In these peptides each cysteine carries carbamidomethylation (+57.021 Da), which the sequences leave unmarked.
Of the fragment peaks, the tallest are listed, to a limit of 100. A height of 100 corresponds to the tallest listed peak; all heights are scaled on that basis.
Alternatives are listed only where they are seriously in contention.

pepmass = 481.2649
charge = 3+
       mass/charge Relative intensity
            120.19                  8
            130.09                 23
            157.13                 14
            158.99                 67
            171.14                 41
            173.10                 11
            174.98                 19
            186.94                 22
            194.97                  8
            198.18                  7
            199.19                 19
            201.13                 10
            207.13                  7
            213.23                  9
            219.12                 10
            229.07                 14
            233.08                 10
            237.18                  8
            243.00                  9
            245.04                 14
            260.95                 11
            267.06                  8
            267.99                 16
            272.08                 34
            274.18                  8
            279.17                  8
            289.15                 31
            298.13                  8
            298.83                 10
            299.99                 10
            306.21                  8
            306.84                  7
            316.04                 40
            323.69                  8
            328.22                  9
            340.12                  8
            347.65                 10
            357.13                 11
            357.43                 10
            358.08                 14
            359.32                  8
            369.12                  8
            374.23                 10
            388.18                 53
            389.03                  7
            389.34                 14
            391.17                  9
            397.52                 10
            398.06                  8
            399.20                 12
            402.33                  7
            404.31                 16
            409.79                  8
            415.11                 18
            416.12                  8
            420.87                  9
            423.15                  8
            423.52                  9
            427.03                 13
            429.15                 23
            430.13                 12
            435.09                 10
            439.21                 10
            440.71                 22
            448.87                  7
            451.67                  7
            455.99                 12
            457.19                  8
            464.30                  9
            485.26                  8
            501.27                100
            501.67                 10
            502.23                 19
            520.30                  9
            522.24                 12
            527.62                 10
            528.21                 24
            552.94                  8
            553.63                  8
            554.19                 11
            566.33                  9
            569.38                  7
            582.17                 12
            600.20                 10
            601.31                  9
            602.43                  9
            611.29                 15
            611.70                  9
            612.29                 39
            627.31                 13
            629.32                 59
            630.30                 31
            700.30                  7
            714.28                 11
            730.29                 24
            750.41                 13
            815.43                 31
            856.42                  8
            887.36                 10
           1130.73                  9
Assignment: VVLDEAWQIVNR (firm)
Formula: C65H104N18O19 | Error: +0.2 ppm | Share of listed intensity explained: 37% | Cleavages seen: 7 of 11 | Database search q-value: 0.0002 | Taxon: Trichodesmium erythraeum | Observed mass: 1440.773 Da
Fragment matches:
158.99 → imm. W
171.14 → a2
174.98 → y1
199.19 → b2
272.08 → y2-17
289.15 → y2
388.18 → y3
389.03 → y3 13C
501.27 → y4
611.29 → y5-18
612.29 → y5-17
627.31 → b6
629.32 → y5
630.30 → y5 13C
815.43 → y6

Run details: The sample is from Trichodesmium erythraeum IMS101. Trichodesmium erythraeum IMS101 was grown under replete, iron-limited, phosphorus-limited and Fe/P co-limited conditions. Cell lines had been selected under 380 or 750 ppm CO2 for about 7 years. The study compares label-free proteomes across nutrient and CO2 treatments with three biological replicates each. Conditions of this sample: strain: IMS101. Digestion was done with trypsin. Run on Orbitrap Fusion. The fragment scans are low resolution (about ±0.5 m/z).